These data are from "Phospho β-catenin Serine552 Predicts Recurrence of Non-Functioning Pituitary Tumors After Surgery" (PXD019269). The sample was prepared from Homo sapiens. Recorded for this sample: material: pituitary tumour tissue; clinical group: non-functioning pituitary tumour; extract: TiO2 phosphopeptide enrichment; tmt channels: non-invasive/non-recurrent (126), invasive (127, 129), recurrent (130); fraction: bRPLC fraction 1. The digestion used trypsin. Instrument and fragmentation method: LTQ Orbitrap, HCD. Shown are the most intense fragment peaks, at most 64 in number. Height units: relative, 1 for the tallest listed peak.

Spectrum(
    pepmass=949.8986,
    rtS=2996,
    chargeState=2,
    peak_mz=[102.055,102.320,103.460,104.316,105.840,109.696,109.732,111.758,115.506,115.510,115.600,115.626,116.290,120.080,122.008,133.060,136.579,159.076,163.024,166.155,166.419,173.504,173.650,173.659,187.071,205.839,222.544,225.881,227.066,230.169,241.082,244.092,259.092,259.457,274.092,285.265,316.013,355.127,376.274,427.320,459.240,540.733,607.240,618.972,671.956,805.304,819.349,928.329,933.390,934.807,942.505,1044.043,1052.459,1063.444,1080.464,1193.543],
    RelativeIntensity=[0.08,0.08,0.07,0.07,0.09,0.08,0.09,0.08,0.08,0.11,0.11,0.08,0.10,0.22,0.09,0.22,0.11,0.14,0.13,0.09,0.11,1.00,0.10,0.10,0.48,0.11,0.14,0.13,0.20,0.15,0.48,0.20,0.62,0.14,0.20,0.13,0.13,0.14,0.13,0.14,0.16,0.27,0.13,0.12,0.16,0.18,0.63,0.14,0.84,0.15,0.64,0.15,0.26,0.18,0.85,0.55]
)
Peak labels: [(102.055, "imm(E)"), (120.080, "imm(F)"), (133.060, "y1"), (230.169, "tag ion"), (244.092, "y2-H2O"), (459.240, "b2"), (819.349, "b5"), (933.390, "b6"), (1052.459, "a7"), (1063.444, "b7-NH3"), (1080.464, "b7"), (1193.543, "b8")]
Plausible peptides:
  [+229.1629]-DNMNDNFLEGEEEN (50%)
  another sequence or form (50%)